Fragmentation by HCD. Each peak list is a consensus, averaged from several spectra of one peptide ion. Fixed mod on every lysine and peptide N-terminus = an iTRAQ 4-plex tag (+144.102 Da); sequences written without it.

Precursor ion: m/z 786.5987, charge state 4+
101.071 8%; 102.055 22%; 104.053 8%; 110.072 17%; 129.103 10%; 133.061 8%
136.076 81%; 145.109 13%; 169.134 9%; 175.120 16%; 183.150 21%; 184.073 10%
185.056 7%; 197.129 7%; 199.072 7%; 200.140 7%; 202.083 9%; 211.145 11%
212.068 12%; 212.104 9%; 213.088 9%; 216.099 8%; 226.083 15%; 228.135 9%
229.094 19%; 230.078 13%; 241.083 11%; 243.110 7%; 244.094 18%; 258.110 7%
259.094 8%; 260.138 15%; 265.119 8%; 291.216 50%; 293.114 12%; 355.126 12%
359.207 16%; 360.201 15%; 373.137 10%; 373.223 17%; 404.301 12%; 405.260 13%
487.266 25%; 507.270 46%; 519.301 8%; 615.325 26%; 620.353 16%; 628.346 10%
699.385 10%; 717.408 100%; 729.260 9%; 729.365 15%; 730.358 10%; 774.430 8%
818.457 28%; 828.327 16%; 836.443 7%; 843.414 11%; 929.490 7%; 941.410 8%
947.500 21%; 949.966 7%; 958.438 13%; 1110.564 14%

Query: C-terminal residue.
R = arginine.

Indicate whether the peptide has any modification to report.
Modifications to report: none.

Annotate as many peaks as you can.
- y1, 175.120
- y3, 360.201
- y4, 507.270
- y5, 620.353
- y6, 717.408
- y6^2, 359.207
- y7, 818.457
- y8, 947.500
- y9, 1110.564
- b1, 260.138
- b2, 373.223
- b3, 487.266
- b4, 615.325
- b5, 729.365
- b6, 843.414
- b7, 958.438
- y8-18, 929.490
- b7-17, 941.410
- PI-28 internal, 183.150
- SN-18 internal, 184.073
- IN-28 internal, 200.140
- SN internal, 202.083
- PI internal, 211.145
- EN-28 internal, 216.099
- EN-18 internal, 226.083
- IN internal, 228.135
- NN internal, 229.094
- ND internal, 230.078
- EE-18 internal, 241.083
- NQ internal, 243.110
- EN internal, 244.094
- QE internal, 258.110
- EE internal, 259.094
- EY-28 internal, 265.119
- EY internal, 293.114
- ENE-18 internal, 355.126
- ENE internal, 373.137
- Imm-Q, 101.071
- Imm-E, 102.055
- Imm-M, 104.053
- Imm-Y, 136.076
- whole tag, 145.109
- b5+i, 730.358

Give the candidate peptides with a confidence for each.
DINQNNDSNNMQENEEYETPIFANR - 0.99

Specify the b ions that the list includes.
b1, b2, b3, b4, b5, b6 and b7.

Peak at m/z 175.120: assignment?
m/z 175.120 is due to y1, that is, the last residue (R), charge 1+.

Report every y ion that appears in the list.
y1, y3, y4, y5, y6, y7, y8 and y9.